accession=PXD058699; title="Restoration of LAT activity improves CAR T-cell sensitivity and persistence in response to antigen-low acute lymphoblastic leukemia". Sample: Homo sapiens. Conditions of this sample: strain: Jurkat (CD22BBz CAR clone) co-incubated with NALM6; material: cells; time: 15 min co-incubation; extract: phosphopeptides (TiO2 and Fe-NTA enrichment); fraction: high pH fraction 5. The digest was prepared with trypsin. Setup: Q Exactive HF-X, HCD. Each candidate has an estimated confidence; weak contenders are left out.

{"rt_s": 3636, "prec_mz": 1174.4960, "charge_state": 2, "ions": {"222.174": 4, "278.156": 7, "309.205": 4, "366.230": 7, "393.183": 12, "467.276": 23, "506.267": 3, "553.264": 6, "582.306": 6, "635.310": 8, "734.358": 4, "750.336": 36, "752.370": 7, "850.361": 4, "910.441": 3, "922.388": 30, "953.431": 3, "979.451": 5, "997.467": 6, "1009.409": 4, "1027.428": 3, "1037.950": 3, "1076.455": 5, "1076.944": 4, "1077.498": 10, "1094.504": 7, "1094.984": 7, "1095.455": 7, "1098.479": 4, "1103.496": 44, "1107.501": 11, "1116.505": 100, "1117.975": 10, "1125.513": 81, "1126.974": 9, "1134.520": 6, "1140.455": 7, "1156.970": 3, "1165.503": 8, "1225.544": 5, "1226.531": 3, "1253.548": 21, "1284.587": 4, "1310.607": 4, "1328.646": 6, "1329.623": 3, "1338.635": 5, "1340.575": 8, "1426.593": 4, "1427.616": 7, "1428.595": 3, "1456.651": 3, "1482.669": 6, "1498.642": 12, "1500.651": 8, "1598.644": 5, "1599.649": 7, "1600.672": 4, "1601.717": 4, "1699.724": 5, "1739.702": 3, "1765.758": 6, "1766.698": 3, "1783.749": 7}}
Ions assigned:
222.174 → y2
309.205 → y3
366.230 → y4
467.276 → y5
582.306 → y6
850.361 → y8
1095.455 → y11
1426.593 → y14
1598.644 → y16
278.156 → b2
393.183 → b3
506.267 → b4
635.310 → b5
750.336 → b6
922.388 → b8
1009.409 → b9
1140.455 → b10
1253.548 → b11
1340.575 → b12
1427.616 → b13
1498.642 → b14
1766.698 → b16
752.370 → y8-H3PO4
910.441 → y10-H3PO4
997.467 → y11-H3PO4
1328.646 → y14-H3PO4
1027.428 → y20-NH3²⁺
1783.749 → b17-H3PO4
1225.544 → a11
1125.513 → precursor-H3PO4²⁺
1165.503 → precursor-H2O²⁺
1599.649 → y16 isotope
Call: R(+6)DDIEDGDSMISSATS(ph)DTGSAK(+4) (prob. 85%) or R(+6)DDIEDGDSMISSAT(ph)SDTGSAK(+4) (prob. 15%)
Chemical formula: C81[13C]6H141[2H]4N26O45PS
Share of listed intensity explained: 54%
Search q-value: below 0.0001
Protein's organism: Homo sapiens
Measured neutral mass: 2346.977 Da
Order taken from the database: R1-D2, G7-D8, T15-S16, A21-K22